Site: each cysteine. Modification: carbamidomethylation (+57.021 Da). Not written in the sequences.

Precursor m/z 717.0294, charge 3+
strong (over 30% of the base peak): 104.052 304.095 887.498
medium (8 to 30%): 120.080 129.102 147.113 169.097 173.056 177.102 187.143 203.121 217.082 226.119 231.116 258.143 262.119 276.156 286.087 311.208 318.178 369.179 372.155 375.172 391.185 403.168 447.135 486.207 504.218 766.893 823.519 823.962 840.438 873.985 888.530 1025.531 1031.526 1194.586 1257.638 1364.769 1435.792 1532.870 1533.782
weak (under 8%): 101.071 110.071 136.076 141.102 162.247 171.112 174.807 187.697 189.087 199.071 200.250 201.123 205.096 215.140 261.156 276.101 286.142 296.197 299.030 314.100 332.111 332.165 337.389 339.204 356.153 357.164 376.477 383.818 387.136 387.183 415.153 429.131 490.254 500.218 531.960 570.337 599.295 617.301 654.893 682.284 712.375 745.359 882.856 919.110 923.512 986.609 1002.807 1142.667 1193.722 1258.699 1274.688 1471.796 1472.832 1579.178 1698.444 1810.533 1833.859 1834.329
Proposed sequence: GDMVTLPAGIYHRFTVDEK
Confidence in the match: almost certain, 99%
Mods: none; Cleavages seen: 11 of 18
Assigned peaks: 104.05 is Imm-M; 110.07 is Imm-H; 120.08 is Imm-F; 129.10 is y1-H2O; 136.08 is Imm-Y; 147.11 is y1; 173.06 is b2; 226.12 is internal-PAG; 258.14 is y2-H2O; 276.10 is a3; 276.16 is y2; 286.09 is b3-H2O; 304.10 is b3; 332.17 is internal-MVT; 339.20 is internal-LPAG; 375.17 is a4; 391.19 is y3; 403.17 is b4; 486.21 is b5-H2O; 490.25 is y4; 504.22 is b5; 599.30 is b6-H2O; 617.30 is b6; 766.89 is y13++; 923.51 is y16++; 1031.53 is y8; 1194.59 is y9

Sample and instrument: Taxonomy: Homo sapiens. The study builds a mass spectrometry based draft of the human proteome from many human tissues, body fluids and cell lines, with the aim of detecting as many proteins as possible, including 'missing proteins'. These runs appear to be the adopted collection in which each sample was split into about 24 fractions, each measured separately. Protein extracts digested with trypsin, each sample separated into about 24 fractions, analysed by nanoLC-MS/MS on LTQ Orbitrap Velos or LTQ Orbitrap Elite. For digestion, trypsin was used. The peptide ions were fragmented by HCD.